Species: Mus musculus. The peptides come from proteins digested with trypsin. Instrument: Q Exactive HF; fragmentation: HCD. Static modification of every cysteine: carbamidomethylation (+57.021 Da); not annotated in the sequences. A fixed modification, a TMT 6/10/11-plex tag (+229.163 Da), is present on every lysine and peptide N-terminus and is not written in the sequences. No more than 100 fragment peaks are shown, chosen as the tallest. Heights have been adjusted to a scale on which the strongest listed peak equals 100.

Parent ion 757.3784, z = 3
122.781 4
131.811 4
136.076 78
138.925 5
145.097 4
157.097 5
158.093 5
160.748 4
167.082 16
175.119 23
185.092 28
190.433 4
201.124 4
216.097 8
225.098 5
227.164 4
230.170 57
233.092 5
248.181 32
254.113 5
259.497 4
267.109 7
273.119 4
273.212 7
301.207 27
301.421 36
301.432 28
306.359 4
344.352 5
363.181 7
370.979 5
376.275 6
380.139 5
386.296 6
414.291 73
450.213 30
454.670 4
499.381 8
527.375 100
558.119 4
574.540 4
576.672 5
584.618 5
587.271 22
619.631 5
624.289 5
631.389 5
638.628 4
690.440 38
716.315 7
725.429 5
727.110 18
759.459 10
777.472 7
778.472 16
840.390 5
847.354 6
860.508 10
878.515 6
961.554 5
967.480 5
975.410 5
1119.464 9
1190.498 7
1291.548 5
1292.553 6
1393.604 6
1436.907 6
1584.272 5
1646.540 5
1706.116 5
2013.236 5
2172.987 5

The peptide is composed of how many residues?
Residues: 19.

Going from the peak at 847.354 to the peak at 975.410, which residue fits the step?
Peak-to-peak difference 128.056; matches glutamine (Q), residue mass 128.059.

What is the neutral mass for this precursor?
2269.113 Da, found by subtracting 1.00728 from the m/z and multiplying the difference by 3.

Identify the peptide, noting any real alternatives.
ALIYSTTTAGSQMEHSGMR
Conf.: firm

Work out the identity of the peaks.
136.076 -> imm. Y, 158.093 -> y1-NH3, 175.119 -> y1, 216.097 -> SQ internal, 225.098 -> HS internal, 230.170 -> intact tag, 267.109 -> EH internal, 273.119 -> GSQ internal, 273.212 -> a1, 301.207 -> b1, 363.181 -> y3, 386.296 -> a2, 414.291 -> b2, 450.213 -> y4, 499.381 -> a3, 527.375 -> b3, 587.271 -> y5, 690.440 -> b4, 716.315 -> y6, 759.459 -> b5-H2O, 777.472 -> b5, 847.354 -> y7, 860.508 -> b6-H2O, 878.515 -> b6, 961.554 -> b7-H2O, 975.410 -> y8, 1119.464 -> y10, 1190.498 -> y11, 1291.548 -> y12, 1292.553 -> y12 isotope